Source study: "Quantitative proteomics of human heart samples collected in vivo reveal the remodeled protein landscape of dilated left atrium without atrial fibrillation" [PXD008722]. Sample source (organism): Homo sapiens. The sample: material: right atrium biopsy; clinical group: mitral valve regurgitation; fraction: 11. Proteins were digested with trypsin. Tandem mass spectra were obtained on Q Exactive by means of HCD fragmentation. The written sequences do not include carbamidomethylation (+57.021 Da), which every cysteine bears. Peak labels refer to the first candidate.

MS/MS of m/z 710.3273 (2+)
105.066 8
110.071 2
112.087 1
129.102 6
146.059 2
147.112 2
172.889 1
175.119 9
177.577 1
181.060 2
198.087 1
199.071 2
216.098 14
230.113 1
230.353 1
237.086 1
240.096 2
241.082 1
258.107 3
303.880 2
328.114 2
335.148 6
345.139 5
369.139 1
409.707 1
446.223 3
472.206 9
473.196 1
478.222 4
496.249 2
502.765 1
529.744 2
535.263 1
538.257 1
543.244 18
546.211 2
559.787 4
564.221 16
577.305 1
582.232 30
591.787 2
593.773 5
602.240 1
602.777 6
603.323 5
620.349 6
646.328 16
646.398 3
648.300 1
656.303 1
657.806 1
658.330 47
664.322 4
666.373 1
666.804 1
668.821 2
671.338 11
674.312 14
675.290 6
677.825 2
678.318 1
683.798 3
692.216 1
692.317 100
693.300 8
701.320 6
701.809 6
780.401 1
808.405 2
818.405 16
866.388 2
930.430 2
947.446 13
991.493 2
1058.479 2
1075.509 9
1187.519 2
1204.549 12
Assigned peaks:
m/z 175.119: y1+
m/z 335.148: y2+
m/z 472.206: y3+
m/z 543.244: y4+
m/z 671.338: y5+
m/z 818.405: y6+
m/z 409.707: y6++
m/z 947.446: y7+
m/z 1075.509: y8+
m/z 538.257: y8++
m/z 1204.549: y9+
m/z 602.777: y9++
m/z 666.804: y10++
m/z 216.098: b2+
m/z 345.139: b3+
m/z 473.196: b4+
m/z 602.240: b5+
m/z 1058.479: y8-NH3+
m/z 529.744: y8-NH3++
m/z 1187.519: y9-NH3+
m/z 593.773: y9-H2O++
m/z 657.806: y10-H2O++
m/z 198.087: b2-H2O+
m/z 199.071: b2-NH3+
m/z 328.114: b3-NH3+
m/z 930.430: b8-H2O+
m/z 701.320: prec-H2O++
m/z 701.809: prec-NH3++
m/z 110.071: imm. H
m/z 112.087: imm. R-NH3
Likeliest peptide: SQEQEFKAHCR - secure, 99%
Modified residues: only the fixed ones | Calculated monoisotopic mass: 1418.6361 Da | Mass error: +2.8 ppm | Share of listed intensity explained: 33% | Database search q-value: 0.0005 | From protein: Coiled-coil domain-containing protein 93 (CCDC93, Q567U6) | Location: 398-408 | Protein's organism: Homo sapiens | Precursor neutral mass: 1418.640 Da